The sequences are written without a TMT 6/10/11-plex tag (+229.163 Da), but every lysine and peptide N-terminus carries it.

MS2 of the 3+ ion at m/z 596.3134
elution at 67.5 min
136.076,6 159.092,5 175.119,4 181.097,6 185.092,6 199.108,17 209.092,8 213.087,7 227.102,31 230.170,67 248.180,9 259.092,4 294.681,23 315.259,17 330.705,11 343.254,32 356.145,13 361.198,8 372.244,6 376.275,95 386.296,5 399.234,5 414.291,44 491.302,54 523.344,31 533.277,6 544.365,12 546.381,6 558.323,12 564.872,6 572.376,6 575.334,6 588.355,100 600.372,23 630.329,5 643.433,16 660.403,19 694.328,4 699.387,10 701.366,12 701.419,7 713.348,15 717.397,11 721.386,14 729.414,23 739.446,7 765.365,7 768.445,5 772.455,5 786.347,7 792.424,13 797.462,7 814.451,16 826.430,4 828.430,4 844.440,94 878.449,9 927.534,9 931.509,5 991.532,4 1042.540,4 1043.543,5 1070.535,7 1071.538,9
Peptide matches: {"IAWEDPEEPDK": "confident, 99%"}
Molecular formula: C75[13C]8H125N15[15N]2O26
Precursor mass error: -0.4 ppm
Matched intensity: 69%
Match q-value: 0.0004
Protein: Acetyl-CoA carboxylase, isoform A (Acc, A1Z784)
Protein's organism: Drosophila melanogaster
Neutral mass: 1785.918 Da
Stretches of unproven order: P6-E7
Annotation:
- immonium W, 159.092
- int(DP-CO), 185.092
- int(PE-CO), 199.108
- int(PE-H2O), 209.092
- int(DP), 213.087
- int(PE), 227.102
- cleaved tag, 230.170
- int(EE), 259.092
- y3²⁺, 294.681
- a1, 315.259
- b1, 343.254
- int(PEE), 356.145
- y1, 376.275
- a2, 386.296
- b2, 414.291
- y2, 491.302
- a3, 572.376
- y3, 588.355
- b3, 600.372
- y4-H2O, 699.387
- a4, 701.419
- y4, 717.397
- b4, 729.414
- b5-H2O, 826.430
- y5-H2O, 828.430
- b5, 844.440
- a7, 1042.540
- a7 M+1, 1043.543
- b7, 1070.535

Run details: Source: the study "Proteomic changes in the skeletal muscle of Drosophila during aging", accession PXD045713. Sample from Drosophila melanogaster. The proteins had been digested by trypsin. Setup: Orbitrap Fusion, HCD.